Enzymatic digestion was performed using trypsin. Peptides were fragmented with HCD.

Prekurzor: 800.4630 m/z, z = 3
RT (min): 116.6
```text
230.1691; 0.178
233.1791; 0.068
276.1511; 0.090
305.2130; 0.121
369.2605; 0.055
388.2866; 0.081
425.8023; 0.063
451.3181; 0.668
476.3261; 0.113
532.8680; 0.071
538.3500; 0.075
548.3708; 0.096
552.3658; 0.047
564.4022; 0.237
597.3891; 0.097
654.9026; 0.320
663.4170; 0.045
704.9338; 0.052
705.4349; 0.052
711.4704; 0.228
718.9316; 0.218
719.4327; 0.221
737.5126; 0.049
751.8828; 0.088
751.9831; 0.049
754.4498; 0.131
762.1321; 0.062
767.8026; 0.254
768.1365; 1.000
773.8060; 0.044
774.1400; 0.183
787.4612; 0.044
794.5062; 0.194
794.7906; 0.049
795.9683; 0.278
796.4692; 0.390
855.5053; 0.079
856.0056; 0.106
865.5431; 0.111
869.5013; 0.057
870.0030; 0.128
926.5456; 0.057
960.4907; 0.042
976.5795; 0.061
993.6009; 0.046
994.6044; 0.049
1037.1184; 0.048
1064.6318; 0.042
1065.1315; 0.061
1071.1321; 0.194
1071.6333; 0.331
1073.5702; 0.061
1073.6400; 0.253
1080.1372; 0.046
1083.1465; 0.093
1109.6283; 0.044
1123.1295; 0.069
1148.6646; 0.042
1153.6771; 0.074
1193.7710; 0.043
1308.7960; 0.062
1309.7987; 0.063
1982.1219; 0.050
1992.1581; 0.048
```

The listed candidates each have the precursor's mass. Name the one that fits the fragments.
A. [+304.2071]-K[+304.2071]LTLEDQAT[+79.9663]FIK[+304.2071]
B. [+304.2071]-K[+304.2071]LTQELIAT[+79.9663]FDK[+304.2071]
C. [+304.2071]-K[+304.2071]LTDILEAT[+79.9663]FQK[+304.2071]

Candidate A.

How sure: near certain, 99%
Marked peaks:
305.2130	tag ion
369.2605	b1 2+
425.8023	b2 2+
451.3181	y1
476.3261	b3 2+
532.8680	b4 2+
564.4022	y2
597.3891	b5 2+
654.9026	b6 2+
711.4704	y3
718.9316	b7 2+
719.4327	b7 2+ iso1
737.5126	b1
754.4498	b8 2+
767.8026	precursor-H3PO4 3+
794.5062	y4-H3PO4
794.7906	precursor-NH3 3+
795.9683	b9-H3PO4 2+
796.4692	b9-H3PO4 2+ iso1
865.5431	y5-H3PO4
869.5013	b10-H3PO4 2+
993.6009	y6-H3PO4
994.6044	y6-H3PO4 iso1
1073.5702	y6-H2O
1193.7710	b5
1308.7960	b6
1309.7987	b6 iso1